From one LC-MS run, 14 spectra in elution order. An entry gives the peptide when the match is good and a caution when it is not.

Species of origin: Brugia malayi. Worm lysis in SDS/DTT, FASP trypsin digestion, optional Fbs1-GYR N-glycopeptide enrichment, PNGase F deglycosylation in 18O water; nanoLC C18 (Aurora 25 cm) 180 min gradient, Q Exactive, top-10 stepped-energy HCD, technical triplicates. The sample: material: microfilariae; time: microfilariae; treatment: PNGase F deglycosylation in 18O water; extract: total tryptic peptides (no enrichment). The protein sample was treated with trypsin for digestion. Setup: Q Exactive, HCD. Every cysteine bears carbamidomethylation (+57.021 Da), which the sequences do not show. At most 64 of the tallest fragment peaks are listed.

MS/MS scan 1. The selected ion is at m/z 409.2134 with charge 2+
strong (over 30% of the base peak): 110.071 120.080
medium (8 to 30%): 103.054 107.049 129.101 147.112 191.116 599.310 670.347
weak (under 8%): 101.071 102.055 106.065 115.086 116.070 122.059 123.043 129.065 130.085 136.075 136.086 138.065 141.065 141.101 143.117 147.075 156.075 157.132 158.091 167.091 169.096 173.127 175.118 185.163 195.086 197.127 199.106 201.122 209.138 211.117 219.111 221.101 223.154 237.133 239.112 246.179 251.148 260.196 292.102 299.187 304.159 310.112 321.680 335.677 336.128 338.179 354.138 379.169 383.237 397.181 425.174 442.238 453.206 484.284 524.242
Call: FADTHVK, probable, 95%
Error: -0.9 ppm; Backbone bonds with an ion: 6 of 6; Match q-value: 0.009; Neutral mass: 816.412 Da
Fragment ions: 110.071 -> H immonium | 120.080 -> F immonium | 129.101 -> y1-18 | 130.085 -> y1-17 | 147.112 -> y1 | 191.116 -> a2 | 209.138 -> int. HV-28 | 211.117 -> int. TH-28 | 219.111 -> b2 | 221.101 -> int. TH-18 | 237.133 -> int. HV | 239.112 -> int. TH | 246.179 -> y2 | 335.677 -> y6(2+) | 336.128 -> int. DTH-18 | 338.179 -> int. THV | 354.138 -> int. DTH | 383.237 -> y3 | 425.174 -> int. ADTH | 453.206 -> int. DTHV | 484.284 -> y4 | 599.310 -> y5 | 670.347 -> y6

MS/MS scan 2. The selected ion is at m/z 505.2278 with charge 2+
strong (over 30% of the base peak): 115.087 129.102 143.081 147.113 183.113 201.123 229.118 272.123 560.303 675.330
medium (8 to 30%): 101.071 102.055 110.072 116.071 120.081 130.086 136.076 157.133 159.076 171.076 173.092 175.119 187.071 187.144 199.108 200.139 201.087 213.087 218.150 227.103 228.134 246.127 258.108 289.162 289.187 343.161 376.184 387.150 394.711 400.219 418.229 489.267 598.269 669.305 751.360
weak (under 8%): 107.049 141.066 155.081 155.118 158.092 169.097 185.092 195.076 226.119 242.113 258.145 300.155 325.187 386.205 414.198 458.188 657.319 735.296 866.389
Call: not identified
Neutral mass: 1008.441 Da

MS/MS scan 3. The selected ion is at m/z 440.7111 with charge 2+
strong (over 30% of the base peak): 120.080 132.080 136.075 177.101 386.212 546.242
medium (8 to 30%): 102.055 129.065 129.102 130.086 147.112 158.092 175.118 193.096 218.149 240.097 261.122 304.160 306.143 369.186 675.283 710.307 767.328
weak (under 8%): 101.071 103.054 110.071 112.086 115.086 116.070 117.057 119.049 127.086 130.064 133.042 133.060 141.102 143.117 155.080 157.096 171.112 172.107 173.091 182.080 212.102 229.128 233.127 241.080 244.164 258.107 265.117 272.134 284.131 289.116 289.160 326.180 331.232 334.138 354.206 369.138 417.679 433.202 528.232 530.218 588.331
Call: LGYNEER, likely, 75%
Neutral mass: 879.408 Da
Fragment ions: 102.055 -> E immonium | 112.086 -> R-17 immonium | 136.075 -> Y immonium | 143.117 -> a2 | 158.092 -> y1-17 | 171.112 -> b2 | 175.118 -> y1 | 265.117 -> y4-18(2+) | 304.160 -> y2 | 433.202 -> y3 | 530.218 -> y4-17 | 710.307 -> y5 | 767.328 -> y6

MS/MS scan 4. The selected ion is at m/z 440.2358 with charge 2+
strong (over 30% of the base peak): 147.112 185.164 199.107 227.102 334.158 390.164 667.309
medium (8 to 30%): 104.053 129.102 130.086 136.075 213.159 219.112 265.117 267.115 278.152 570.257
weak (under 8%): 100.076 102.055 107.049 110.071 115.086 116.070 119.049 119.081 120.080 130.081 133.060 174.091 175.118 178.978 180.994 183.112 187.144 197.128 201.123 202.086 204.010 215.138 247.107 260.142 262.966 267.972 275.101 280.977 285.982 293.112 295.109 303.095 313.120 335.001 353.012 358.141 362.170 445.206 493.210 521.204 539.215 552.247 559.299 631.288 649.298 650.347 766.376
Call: LVPEYMK, likely, 80%
Neutral mass: 878.457 Da
Fragment ions: 102.055 -> E immonium | 104.053 -> M immonium | 129.102 -> y1-18 | 130.086 -> y1-17 | 136.075 -> Y immonium | 147.112 -> y1 | 185.164 -> a2 | 197.128 -> int. VP | 199.107 -> int. PE-28 | 213.159 -> b2 | 227.102 -> int. PE | 260.142 -> y2-18 | 265.117 -> int. EY-28 | 267.115 -> int. YM-28 | 275.101 -> int. EY-18 | 278.152 -> y2 | 293.112 -> int. EY | 295.109 -> int. YM | 334.158 -> y5(2+) | 390.164 -> int. PEY | 521.204 -> int. PEYM | 552.247 -> y4-18 | 570.257 -> y4 | 649.298 -> y5-18 | 667.309 -> y5 | 766.376 -> y6

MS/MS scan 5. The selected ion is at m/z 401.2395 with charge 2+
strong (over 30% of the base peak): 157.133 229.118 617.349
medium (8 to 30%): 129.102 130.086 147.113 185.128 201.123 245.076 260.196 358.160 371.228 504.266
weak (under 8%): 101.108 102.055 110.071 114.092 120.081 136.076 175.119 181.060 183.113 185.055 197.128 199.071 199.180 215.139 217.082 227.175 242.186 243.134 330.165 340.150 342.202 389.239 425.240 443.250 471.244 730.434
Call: AIIDELK, probable, 95%
Error: +0.1 ppm; Backbone bonds with an ion: 6 of 6; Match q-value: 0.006; Neutral mass: 800.464 Da
Fragment ions: 101.108 -> K immonium | 102.055 -> E immonium | 129.102 -> y1-18 | 130.086 -> y1-17 | 147.113 -> y1 | 157.133 -> a2 | 185.128 -> b2 | 199.180 -> int. II-28 | 201.123 -> int. ID-28 | 215.139 -> int. EL-28 | 217.082 -> int. DE-28 | 227.175 -> int. II | 229.118 -> int. ID | 242.186 -> y2-18 | 243.134 -> int. EL | 245.076 -> int. DE | 260.196 -> y2 | 340.150 -> int. IDE-18 | 342.202 -> int. IID | 358.160 -> int. IDE | 371.228 -> y3-18 | 389.239 -> y3 | 471.244 -> int. IIDE | 504.266 -> y4 | 617.349 -> y5 | 730.434 -> y6

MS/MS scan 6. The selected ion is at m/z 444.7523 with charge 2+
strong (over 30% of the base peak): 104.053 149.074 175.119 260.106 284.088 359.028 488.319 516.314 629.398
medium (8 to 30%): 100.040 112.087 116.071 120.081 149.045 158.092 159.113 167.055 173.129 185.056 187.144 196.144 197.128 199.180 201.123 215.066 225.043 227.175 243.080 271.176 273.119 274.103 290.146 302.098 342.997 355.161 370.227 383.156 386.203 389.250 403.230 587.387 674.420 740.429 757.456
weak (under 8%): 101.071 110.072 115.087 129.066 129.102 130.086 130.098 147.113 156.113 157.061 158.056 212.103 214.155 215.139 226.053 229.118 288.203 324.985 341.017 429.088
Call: MQILLDR, confident, 98%
Error: +0.2 ppm; Backbone bonds with an ion: 6 of 6; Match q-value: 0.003; Neutral mass: 887.490 Da
Fragment ions: 101.071 -> Q immonium | 104.053 -> M immonium | 112.087 -> R-17 immonium | 158.092 -> y1-17 | 175.119 -> y1 | 199.180 -> int. IL-28 | 201.123 -> int. LD-28 | 227.175 -> int. IL | 229.118 -> int. LD | 243.080 -> b2-17 | 260.106 -> b2 | 273.119 -> y2-17 | 290.146 -> y2 | 370.227 -> y6-18(2+) | 386.203 -> y3-17 | 403.230 -> y3 | 516.314 -> y4 | 629.398 -> y5 | 740.429 -> y6-17 | 757.456 -> y6

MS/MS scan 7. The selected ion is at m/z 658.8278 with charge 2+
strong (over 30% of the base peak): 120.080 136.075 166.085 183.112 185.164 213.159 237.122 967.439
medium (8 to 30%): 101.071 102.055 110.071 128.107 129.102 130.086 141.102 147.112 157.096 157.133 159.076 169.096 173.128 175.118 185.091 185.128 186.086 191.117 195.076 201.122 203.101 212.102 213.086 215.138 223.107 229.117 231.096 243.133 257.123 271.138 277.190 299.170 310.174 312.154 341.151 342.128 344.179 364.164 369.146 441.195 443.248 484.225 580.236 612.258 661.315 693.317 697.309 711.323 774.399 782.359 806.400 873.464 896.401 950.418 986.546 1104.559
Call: no confident match
Neutral mass: 1315.641 Da

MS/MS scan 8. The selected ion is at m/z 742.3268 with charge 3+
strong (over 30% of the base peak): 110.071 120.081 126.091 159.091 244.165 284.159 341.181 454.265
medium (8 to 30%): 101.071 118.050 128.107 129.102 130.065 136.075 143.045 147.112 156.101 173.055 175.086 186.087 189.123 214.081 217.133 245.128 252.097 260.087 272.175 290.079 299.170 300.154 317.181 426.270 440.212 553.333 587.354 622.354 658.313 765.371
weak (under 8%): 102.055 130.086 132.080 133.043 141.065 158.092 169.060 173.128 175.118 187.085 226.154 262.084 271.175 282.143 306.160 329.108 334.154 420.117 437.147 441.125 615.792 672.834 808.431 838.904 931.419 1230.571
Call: unknown
Neutral mass: 2223.959 Da

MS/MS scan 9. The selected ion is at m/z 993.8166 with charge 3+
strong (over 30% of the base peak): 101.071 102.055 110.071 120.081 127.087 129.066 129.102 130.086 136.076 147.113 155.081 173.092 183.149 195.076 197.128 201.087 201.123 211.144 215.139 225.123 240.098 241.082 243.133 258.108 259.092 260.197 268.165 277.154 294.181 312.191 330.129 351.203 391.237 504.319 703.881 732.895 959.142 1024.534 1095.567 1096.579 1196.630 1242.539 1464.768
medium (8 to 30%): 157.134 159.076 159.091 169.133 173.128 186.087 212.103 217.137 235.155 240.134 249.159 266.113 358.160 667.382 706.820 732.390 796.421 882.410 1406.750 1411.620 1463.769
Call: unassigned
Neutral mass: 2978.428 Da

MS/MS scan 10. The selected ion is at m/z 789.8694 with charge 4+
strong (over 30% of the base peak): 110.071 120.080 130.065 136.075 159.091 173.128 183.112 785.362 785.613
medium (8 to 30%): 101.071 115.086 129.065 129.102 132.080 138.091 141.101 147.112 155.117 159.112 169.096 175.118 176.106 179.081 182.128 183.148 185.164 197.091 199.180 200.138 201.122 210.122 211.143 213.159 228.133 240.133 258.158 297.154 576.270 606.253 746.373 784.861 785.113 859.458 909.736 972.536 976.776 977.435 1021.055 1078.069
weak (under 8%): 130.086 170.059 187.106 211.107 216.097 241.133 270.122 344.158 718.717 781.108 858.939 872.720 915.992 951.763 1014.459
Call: no reliable match
Neutral mass: 3155.448 Da

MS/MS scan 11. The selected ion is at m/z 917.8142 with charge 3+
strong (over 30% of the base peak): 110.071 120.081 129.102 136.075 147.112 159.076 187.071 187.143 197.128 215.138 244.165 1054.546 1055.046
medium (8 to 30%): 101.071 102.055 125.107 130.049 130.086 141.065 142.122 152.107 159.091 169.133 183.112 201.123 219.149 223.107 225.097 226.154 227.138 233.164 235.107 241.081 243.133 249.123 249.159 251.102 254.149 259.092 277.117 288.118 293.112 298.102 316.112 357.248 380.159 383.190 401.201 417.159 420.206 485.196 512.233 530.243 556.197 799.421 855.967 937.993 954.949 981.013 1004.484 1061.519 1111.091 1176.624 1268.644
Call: not identified
Neutral mass: 2750.421 Da

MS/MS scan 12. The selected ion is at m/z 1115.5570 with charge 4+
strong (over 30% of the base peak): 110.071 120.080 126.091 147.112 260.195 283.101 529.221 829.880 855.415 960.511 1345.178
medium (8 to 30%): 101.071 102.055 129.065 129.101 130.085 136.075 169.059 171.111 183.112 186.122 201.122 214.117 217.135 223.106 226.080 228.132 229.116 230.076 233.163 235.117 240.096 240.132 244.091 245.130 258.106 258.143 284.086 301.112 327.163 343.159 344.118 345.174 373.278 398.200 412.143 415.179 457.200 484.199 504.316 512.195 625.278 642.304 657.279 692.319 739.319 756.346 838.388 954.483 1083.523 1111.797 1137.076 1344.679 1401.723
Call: no confident match
Neutral mass: 4458.199 Da

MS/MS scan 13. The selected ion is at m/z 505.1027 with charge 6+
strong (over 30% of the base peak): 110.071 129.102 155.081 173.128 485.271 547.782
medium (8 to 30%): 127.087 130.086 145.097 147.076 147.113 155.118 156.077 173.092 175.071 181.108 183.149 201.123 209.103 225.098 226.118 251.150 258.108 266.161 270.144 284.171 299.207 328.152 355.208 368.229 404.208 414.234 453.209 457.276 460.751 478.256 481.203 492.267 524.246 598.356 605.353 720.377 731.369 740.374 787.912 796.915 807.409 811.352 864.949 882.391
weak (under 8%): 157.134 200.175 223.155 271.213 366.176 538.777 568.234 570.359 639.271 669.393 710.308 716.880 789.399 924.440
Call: no confident match
Neutral mass: 3024.573 Da

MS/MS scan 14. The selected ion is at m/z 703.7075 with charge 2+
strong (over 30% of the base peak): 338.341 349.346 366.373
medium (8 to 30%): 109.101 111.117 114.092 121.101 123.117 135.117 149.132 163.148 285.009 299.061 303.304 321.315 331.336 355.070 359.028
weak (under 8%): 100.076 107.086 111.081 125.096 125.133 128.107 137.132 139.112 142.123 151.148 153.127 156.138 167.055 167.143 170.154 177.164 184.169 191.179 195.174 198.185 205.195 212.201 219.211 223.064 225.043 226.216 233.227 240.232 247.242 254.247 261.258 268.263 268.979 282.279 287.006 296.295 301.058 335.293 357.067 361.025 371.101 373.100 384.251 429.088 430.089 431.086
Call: unknown
Neutral mass: 1405.400 Da